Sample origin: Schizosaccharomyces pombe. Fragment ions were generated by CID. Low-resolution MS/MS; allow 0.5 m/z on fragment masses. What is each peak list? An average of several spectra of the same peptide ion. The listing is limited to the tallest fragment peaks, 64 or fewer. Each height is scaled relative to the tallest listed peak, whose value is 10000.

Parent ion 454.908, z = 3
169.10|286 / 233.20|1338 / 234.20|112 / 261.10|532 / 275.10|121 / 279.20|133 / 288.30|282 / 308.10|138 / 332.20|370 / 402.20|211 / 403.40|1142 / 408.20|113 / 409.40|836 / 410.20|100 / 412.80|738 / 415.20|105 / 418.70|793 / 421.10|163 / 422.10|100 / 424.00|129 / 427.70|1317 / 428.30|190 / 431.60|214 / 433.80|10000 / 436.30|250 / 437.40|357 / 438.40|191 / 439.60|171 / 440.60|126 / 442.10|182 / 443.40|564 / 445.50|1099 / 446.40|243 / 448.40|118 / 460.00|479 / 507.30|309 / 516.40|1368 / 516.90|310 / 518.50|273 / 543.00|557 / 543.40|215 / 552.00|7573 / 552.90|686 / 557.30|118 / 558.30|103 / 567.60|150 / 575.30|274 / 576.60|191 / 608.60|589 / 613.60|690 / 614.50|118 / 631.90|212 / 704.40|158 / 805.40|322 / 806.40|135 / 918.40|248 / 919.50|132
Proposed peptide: M(ox)IAILTEHYAGK
ID confidence: 0.99
Elemental formula: C61H99N15O18S
Matched intensity: 38%
Protein match: Threonine--tRNA ligase, cytoplasmic (ths1, P87144)
Protein positions: 579-590
Taxon: Schizosaccharomyces pombe
Peaks accounted for:
169.10|286 = unassigned / 233.20|1338 = a2 / 234.20|112 = unassigned / 261.10|532 = b2 / 275.10|121 = unassigned / 279.20|133 = unassigned / 288.30|282 = y5 2+ / 308.10|138 = unassigned / 332.20|370 = b3 / 402.20|211 = unassigned / 403.40|1142 = y7 2+ / 408.20|113 = unassigned / 409.40|836 = unassigned / 410.20|100 = unassigned / 412.80|738 = unassigned / 415.20|105 = unassigned / 418.70|793 = unassigned / 421.10|163 = unassigned / 422.10|100 = unassigned / 424.00|129 = unassigned / 427.70|1317 = unassigned / 428.30|190 = unassigned / 431.60|214 = unassigned / 433.80|10000 = unassigned / 436.30|250 = unassigned / 437.40|357 = unassigned / 438.40|191 = unassigned / 439.60|171 = unassigned / 440.60|126 = unassigned / 442.10|182 = unassigned / 443.40|564 = unassigned / 445.50|1099 = unassigned / 446.40|243 = unassigned / 448.40|118 = unassigned / 460.00|479 = y8 2+ / 507.30|309 = y9-H2O 2+ / 516.40|1368 = y9 2+ / 516.90|310 = unassigned / 518.50|273 = unassigned / 543.00|557 = unassigned / 543.40|215 = unassigned / 552.00|7573 = y10 2+ / 552.90|686 = unassigned / 557.30|118 = unassigned / 558.30|103 = unassigned / 567.60|150 = unassigned / 575.30|274 = y5 / 576.60|191 = unassigned / 608.60|589 = unassigned / 613.60|690 = unassigned / 614.50|118 = unassigned / 631.90|212 = unassigned / 704.40|158 = unassigned / 805.40|322 = y7 / 806.40|135 = y7 13C / 918.40|248 = y8 / 919.50|132 = y8 13C